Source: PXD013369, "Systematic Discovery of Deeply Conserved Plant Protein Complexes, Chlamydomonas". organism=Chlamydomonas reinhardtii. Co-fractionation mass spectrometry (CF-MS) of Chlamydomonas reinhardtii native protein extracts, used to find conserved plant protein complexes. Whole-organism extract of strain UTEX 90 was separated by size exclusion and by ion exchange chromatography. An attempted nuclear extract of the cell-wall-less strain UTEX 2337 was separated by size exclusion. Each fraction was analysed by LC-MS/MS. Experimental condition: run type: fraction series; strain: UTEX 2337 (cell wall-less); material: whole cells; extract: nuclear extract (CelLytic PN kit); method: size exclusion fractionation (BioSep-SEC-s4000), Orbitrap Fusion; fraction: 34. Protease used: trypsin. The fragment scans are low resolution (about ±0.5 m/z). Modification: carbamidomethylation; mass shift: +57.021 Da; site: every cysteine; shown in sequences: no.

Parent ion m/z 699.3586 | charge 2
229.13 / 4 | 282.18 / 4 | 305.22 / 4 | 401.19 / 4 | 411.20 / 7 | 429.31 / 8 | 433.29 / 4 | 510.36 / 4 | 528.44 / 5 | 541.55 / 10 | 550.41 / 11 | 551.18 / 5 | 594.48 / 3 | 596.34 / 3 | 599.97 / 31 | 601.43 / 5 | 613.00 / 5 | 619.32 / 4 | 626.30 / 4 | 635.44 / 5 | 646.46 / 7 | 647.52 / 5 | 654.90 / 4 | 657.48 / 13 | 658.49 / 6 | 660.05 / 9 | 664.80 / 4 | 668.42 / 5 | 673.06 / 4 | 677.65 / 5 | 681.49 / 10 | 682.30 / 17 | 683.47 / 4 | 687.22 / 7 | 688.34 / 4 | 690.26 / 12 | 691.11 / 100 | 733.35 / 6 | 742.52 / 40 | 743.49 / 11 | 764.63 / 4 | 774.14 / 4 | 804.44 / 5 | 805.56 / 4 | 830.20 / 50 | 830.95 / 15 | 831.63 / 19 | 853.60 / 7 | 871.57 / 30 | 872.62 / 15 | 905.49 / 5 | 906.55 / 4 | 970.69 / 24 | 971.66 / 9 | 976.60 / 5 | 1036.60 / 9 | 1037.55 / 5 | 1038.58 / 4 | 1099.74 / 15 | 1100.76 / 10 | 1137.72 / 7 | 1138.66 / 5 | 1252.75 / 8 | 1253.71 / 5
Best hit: RTQLFSATMTNK (99%)
Chemical formula: C59H100N18O19S
Calculated mass: 1396.7133 Da
Intensity explained: 10%
Backbone bonds with an ion: 6 of 11
Protein: DEAD box RNA helicase (CHLRE_12g505200v5, A8IJV1)
Position in protein: 193-204
Taxon: Chlamydomonas reinhardtii
Precursor neutral mass: 1396.703 Da
Order not fixed by the main ion series: R1-F5, N11-K12
Peak assignments: 594.48 = y5; 646.46 = b5; 690.26 = prec-H2O²⁺; 733.35 = b6; 804.44 = b7; 905.49 = b8; 906.55 = b8 13C; 1036.60 = b9; 1037.55 = b9 13C; 1137.72 = b10; 1138.66 = b10 13C